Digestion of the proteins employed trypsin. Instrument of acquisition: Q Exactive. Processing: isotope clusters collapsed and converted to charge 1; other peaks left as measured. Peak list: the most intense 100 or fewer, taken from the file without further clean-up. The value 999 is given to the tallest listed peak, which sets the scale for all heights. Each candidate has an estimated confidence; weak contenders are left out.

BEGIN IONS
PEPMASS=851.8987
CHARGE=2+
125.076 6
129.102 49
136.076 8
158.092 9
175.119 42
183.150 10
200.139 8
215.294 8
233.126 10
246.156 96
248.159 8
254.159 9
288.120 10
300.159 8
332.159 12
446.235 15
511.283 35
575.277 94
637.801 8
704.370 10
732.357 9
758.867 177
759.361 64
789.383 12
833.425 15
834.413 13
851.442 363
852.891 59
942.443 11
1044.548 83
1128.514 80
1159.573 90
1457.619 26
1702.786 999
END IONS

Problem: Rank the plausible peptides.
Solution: ADLEDDRVVDEAEAR 99%

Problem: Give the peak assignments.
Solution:
158.092  y1-NH3
175.119  y1
246.156  y2
300.159  b3
446.235  y4
575.277  y5
637.801  y11(2+)
758.867  y13(2+)
789.383  y7
1044.548  y9
1128.514  b10
1159.573  y10
1457.619  b13
1702.786  precursor

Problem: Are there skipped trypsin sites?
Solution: The missed-cleavage count is 1, with no cut after R7.